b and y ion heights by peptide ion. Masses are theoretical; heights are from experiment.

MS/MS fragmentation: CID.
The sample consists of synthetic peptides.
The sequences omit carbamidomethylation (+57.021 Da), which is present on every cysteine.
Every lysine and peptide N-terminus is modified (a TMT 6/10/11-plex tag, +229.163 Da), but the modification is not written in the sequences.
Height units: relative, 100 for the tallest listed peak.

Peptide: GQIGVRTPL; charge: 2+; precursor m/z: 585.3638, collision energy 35
229.15 15 y2
287.19 4 b1
330.20 4 y3
415.25 20 b2
420.77 74 b6(2+)
442.27 4 y8(2+)
471.29 43 b7(2+)
486.30 4 y4
519.82 28 b8(2+)
528.33 100 b3
642.39 15 y6
684.42 20 b5
755.48 11 y7
840.53 7 b6
883.54 9 y8
941.57 9 b7

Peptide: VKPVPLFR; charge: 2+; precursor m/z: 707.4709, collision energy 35
322.19 5 y2
329.24 17 b1
435.27 1 y3
441.81 40 b4(2+)
490.34 7 b5(2+)
532.32 44 y4
543.36 38 y7(2+)
546.88 51 b6(2+)
620.42 58 b7(2+)
631.39 6 y5
686.50 100 b2
728.45 78 y6
783.55 4 b3
882.62 56 b4
1085.70 46 y7
1092.75 16 b6
1239.82 60 b7

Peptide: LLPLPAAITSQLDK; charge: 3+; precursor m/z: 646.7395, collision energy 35
343.25 3 b1
366.73 2 y4(2+)
376.28 27 y1
410.24 3 y5(2+)
456.34 5 b2
460.77 3 y6(2+)
491.30 100 y2
517.31 3 y7(2+)
552.83 3 y8(2+)
553.39 2 b3
588.35 3 y9(2+)
604.39 60 y3
636.87 7 y10(2+)
666.48 17 b4
732.45 20 y4
819.48 20 y5
834.57 5 b6
905.60 15 b7
920.53 10 y6
1018.69 18 b8
1033.61 2 y7
1119.73 5 b9